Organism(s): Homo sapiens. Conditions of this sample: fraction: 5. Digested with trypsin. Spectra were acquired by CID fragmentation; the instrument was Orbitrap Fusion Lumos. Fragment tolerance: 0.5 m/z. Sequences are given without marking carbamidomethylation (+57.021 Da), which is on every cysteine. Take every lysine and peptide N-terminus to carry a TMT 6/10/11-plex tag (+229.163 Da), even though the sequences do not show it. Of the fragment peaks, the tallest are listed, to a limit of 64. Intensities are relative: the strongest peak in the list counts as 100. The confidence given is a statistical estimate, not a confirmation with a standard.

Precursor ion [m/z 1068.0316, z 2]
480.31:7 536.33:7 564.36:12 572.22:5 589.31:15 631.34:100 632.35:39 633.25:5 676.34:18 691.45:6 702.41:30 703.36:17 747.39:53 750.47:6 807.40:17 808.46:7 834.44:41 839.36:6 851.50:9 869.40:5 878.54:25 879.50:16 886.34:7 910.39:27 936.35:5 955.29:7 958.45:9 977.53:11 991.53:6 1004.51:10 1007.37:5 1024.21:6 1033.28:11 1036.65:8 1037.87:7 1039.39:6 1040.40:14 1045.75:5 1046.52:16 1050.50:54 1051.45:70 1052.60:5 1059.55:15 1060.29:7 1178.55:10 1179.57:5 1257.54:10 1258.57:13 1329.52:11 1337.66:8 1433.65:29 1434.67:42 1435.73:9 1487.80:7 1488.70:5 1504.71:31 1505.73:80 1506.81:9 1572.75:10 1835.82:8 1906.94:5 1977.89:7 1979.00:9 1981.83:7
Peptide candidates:
* AGGTDAPSANGEAGGESTK, probability 99%
Mods: only the fixed ones; Calculated monoisotopic mass: 2134.0544 Da; Backbone bonds with an ion: 8 of 18; Protein's organism: Homo sapiens; Observed mass: 2134.049 Da; Order not fixed by the main ion series: A1-D5, P7-S8, N10-E12, G15-E16, S17-K19
Labelled peaks: y3 at 564.36, y5 at 750.47, y6 at 807.40, y7 at 878.54, y10 at 1178.55, y13 at 1433.65, y14 at 1504.71, b5 at 631.34, b6 at 702.41, b8 at 886.34, b12 at 1257.54, y4-NH3 at 676.34, y9-H2O at 1046.52, y14-NH3 at 1487.80, b8-NH3 at 869.40, b5 13C at 632.35, b6 13C at 703.36, y6 13C at 808.46, y7 13C at 879.50, y10 13C at 1179.57, y14-NH3 13C at 1488.70